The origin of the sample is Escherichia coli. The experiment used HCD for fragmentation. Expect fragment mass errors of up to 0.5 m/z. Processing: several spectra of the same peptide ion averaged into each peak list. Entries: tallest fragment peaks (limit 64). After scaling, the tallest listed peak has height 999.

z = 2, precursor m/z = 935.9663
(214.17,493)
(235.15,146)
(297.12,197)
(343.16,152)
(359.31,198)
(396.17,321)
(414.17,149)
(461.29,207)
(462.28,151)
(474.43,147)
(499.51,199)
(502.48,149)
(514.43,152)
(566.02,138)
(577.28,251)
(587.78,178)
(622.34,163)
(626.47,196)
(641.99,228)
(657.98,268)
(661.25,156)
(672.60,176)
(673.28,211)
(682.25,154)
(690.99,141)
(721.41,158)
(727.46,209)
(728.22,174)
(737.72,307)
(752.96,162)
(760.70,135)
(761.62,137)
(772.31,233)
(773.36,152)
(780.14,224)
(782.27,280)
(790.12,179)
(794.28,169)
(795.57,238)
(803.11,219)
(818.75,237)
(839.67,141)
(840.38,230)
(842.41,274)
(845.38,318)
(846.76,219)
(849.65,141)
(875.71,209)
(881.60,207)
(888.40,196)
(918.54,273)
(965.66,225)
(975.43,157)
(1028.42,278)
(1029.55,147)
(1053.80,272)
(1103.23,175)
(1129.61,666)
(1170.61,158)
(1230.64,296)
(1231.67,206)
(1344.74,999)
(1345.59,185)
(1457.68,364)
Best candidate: VNVTINTTSVDTNHAER (high)
PTMs: none; Backbone bonds with an ion: 10 of 16
Fragment ions: 214.17: b2, 396.17: b4-18, 414.17: b4, 499.51: a5, 626.47: y5, 727.46: y6, 780.14: y14^2, 842.41: y7, 1028.42: y9, 1129.61: y10, 1230.64: y11, 1231.67: y11 iso1, 1344.74: y12, 1345.59: y12 iso1, 1457.68: y13